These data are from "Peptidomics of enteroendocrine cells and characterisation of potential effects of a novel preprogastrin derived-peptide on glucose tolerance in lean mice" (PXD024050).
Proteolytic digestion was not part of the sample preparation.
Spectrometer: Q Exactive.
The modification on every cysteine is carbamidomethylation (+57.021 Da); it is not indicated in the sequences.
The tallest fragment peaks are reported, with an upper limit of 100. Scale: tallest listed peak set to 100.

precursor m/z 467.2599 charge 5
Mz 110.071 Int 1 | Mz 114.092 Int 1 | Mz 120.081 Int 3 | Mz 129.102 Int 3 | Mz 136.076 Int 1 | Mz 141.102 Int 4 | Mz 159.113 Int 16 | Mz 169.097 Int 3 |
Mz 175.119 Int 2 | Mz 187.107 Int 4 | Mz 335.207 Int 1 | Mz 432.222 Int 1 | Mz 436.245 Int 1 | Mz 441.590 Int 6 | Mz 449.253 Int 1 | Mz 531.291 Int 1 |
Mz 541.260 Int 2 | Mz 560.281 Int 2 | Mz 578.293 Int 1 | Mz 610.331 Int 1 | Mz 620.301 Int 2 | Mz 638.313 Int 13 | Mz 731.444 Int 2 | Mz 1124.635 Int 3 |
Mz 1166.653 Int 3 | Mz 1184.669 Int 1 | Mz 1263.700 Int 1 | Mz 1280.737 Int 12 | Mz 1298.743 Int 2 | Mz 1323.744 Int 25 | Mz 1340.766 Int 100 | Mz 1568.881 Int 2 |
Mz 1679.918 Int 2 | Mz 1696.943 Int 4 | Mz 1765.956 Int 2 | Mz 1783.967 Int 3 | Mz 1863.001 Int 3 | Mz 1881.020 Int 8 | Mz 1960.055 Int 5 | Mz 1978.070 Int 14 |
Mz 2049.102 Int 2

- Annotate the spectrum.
  159.113 a_2; 169.097 b_2-H2O; 175.119 y_1; 187.107 b_2; 531.291 b_6-H2O; 541.260 internal-PSQLD; 578.293 internal-PAPPSQ; 610.331 internal-PRQVE; 638.313 internal-PPSQLD; 731.444 y_5; 1323.744 y_10-NH3; 1340.766 y_10; 1568.881 y_12; 1679.918 y_13-NH3; 1696.943 y_13; 1765.956 y_14-H2O; 1783.967 y_14; 1863.001 y_15-H2O; 1881.020 y_15; 1960.055 y_16-H2O; 1978.070 y_16; 2049.102 y_17

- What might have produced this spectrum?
  SVPAPPSQLDPRQVEMIRRR
Est. probability: 0.98
Next best: none